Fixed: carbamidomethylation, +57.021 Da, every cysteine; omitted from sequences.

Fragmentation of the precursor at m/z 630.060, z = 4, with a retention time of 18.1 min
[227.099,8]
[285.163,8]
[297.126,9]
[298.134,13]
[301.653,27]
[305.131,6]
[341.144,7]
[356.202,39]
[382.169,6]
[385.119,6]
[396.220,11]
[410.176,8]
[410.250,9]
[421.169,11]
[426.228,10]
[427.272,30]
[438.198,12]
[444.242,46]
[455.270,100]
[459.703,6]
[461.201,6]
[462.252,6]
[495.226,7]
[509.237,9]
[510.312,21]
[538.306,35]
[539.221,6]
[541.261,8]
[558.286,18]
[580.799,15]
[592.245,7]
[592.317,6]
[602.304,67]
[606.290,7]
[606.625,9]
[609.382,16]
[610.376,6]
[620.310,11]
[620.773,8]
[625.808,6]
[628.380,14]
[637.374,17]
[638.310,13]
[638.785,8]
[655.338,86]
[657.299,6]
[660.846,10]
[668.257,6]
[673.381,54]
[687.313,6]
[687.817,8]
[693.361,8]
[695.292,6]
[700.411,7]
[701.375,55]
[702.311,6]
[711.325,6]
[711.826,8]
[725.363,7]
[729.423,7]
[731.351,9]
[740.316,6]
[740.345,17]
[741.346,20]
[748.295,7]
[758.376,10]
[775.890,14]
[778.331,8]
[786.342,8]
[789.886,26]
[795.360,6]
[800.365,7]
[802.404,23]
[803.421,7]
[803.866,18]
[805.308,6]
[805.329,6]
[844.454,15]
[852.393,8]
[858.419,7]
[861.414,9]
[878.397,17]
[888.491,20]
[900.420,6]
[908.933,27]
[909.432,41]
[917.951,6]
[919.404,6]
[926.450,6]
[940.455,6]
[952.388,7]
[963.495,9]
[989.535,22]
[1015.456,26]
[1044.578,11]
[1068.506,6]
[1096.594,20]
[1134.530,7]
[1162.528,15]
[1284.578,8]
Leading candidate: RQAVM(+15.99)VPLGQHSEEHFPNPEAK (confidence 99%)
Chemical formula: C109H169N33O34S
Theoretical neutral mass: 2516.2230 Da
Bonds covered: 15 of 21
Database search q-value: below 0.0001
Organism: Mus musculus
Neutral mass: 2516.211 Da
Peak assignments: 455.270: b4, 655.338: y6, 602.304: b5, 701.375: b6, 673.381: a6, 444.242: y4, 909.432: y16++ iso1, 356.202: b3, 538.306: b5-CH4SO, 427.272: a4, 908.933: y16++, 301.653: b5++, 789.886: b14++, 802.404: y7, 1096.594: b10, 558.286: y5, 803.866: y14++, 637.374: b6-CH4SO, 638.310: y6-NH3, 438.198: internal PNPE, 620.310: internal PLGQHS, 396.220: internal PLGQ, 426.228: y4-H2O, 660.846: b12++, 509.237: internal PNPEA, 606.625: y16+++ iso1, 541.261: y5-NH3, 711.826: y12++ iso1, 227.099: internal PE, 1284.578: y11, 410.176: internal GQHS, 285.163: b2, 858.419: b15++, 341.144: internal NPE, 606.290: y16+++, 725.363: b13++, 1068.506: y9, 900.420: y16-NH3++, 702.311: y12-H2O++, 625.808: p-NH3++++, 711.325: y12++

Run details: Taxon: Mus musculus. Experimental condition: material: spleen macrophages; health: beta-thalassemia; genotype: Hbbth3/+ (heterozygous beta1/beta2 globin deletion). Digestion: trypsin. These spectra were measured on timsTOF Pro 2.